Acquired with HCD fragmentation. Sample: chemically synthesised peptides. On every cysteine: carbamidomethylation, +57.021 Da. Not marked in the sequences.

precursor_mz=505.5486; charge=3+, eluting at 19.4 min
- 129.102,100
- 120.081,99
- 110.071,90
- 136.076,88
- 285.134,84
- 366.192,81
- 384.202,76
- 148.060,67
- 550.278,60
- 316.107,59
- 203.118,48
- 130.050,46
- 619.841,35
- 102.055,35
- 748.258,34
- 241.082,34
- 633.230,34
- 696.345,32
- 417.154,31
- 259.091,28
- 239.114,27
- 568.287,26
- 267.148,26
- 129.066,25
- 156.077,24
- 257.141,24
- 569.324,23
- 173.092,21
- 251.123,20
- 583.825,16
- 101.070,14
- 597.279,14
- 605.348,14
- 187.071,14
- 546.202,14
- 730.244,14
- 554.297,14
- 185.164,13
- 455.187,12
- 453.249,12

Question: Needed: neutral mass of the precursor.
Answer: 1513.624 Da; that is (m/z − 1.00728) times 3.

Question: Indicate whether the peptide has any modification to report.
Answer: The answer is no.

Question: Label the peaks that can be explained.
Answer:
316.107  y2 +HC
417.154  y3 +T
546.202  y4 +E
633.230  y5 +S
748.258  y6 +D
285.134  b2 +HF
384.202  b3 +V
568.287  b5 +PS
696.345  b7 +AG
730.244  y6-H2O
366.192  b3-H2O
550.278  b5-H2O
257.141  a2
101.070  internal-AG-CO
129.066  internal-AG
187.071  internal-AD
239.114  internal-TH
455.187  internal-SETH
102.055  Imm-E
110.071  Imm-H
120.081  Imm-F

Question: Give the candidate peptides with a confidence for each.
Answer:
1) HFVPSAGADSETHC | 99%

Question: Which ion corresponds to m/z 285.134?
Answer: It is b2 at m/z 285.134: the first 2 residues (HF), charge 1+.